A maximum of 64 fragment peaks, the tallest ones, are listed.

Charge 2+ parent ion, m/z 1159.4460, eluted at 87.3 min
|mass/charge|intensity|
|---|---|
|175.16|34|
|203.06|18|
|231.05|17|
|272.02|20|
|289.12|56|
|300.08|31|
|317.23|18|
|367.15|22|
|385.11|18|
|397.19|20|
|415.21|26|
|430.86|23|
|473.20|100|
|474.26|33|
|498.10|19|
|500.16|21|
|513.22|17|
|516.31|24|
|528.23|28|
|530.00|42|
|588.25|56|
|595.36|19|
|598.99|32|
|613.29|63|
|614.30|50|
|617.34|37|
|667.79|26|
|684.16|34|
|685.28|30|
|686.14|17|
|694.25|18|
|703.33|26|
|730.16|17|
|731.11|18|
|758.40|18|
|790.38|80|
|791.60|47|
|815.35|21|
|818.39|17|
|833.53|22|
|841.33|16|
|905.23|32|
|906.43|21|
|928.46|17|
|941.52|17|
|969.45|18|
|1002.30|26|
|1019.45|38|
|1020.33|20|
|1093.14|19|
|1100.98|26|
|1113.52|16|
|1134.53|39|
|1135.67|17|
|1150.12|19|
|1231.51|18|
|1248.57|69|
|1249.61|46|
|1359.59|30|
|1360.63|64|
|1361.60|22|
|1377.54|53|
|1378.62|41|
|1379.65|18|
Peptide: LS[Phospho]DDDSDIENDNDSDDAINR
Confidence in the match: more likely than not
Lower-ranked matches: LSDDDS[Phospho]DIENDNDSDDAINR - less likely
The doubt is over which residue is modified.
Organism: Saccharomyces cerevisiae
Fragment assignments (best match): {"y4": 473.20, "y7": 790.38, "y11": 1248.57, "y2": 289.12, "y5": 588.25, "y12": 1377.54, "y11 M+1": 1249.61, "y12 M+1": 1378.62, "y10": 1134.53, "y9": 1019.45, "y1": 175.16, "y4 M+1": 474.26, "y8": 905.23, "b5-H3PO4": 528.23, "y6": 703.33, "y8 M+1": 906.43, "y9 M+1": 1020.33, "y11-NH3": 1231.51, "b8": 941.52, "y10 M+1": 1135.67, "b7-H3PO4": 730.16}

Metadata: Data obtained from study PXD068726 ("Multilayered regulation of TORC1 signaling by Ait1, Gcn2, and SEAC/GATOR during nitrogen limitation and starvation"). The sample under study is from Saccharomyces cerevisiae. Protease: trypsin. Measured on Orbitrap Fusion Lumos. Fragment m/z values are accurate only to about 0.5.